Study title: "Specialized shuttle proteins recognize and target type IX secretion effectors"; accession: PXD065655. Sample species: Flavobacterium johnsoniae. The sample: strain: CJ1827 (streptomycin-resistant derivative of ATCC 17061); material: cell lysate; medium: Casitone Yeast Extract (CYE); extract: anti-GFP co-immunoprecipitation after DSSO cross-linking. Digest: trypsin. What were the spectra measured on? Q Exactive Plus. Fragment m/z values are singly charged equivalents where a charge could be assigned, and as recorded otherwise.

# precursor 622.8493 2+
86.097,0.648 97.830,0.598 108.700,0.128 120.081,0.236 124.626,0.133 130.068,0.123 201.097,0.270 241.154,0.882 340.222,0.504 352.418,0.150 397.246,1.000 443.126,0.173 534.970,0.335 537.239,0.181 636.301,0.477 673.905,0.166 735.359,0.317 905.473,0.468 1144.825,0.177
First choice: [Formyl]-LVVGIVVDQM[Oxidation]K
How sure: 90%
Lower-ranked matches: none
Mods: formylation on the N-terminus and oxidation on M10
Chemical formula: C55H97N13O17S
Mass error: -0.5 ppm
Cleavages seen: 4 of 10
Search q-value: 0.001
Matched peaks: {"636.301": "y5", "905.473": "y8", "241.154": "b2", "340.222": "b3", "397.246": "b4", "86.097": "immonium L/I"}